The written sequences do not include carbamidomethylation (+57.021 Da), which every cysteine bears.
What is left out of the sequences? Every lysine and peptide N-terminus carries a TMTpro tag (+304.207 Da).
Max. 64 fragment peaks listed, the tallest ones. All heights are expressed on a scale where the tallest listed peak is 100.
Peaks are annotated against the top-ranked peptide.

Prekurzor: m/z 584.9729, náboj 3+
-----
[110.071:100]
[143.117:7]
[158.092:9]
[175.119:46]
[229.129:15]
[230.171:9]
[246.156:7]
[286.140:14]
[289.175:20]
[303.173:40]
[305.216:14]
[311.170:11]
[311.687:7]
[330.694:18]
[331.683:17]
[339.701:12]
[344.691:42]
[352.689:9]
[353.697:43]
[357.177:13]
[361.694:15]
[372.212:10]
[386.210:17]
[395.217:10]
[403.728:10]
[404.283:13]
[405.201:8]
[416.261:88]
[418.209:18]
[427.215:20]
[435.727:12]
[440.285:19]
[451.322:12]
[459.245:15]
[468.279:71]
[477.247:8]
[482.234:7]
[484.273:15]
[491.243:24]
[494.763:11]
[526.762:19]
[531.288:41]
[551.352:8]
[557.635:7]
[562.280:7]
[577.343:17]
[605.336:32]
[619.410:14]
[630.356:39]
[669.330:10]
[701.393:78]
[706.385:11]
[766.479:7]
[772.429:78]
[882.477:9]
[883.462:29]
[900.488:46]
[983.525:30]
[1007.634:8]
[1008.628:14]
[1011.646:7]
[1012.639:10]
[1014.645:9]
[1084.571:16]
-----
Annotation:
175.119	y1 +R
246.156	y2 +A
416.261	y4 +AV
531.288	y5 +D
630.356	y6 +V
701.393	y7 +A
772.429	y8 +A
900.488	y9 +Q
468.279	b1 +Y
605.336	b2 +H
303.173	b2(2+)
706.385	b3 +T
353.697	b3(2+)
427.215	b4(2+) +M[Oxidation]
491.243	b5(2+) +Q
526.762	b6(2+) +A
562.280	b7(2+) +A
669.330	b9(2+) +VD
158.092	y1-17
229.129	y2-17
882.477	y9-18
883.462	y9-17
983.525	y10-64
1084.571	y11-64
344.691	b3-18(2+)
418.209	b4-18(2+)
482.234	b5-18(2+)
440.285	a1
577.343	a2
286.140	internal AVD
357.177	internal AAVD
110.071	Imm-H
305.216	cleaved tag
Candidate sequences:
1) YHTM[Oxidation]QAAVDAVAR: almost certain
Mods: oxidation on M4 | Molecular formula: C69[13C]7H122N20[15N]2O23S | Theoretical neutral mass: 1751.8949 Da | Mass error: +1.1 ppm | Explained intensity: 75% | Backbone bonds with an ion: 11 of 12 | Order taken from the database: A10-V11

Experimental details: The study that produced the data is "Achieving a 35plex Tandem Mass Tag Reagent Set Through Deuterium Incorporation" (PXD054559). The sample is from Homo sapiens. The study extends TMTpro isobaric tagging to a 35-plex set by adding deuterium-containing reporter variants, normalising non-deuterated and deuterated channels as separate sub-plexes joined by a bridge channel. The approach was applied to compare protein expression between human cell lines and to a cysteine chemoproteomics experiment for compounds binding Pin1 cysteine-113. The proteins had been digested by trypsin. These are HCD spectra.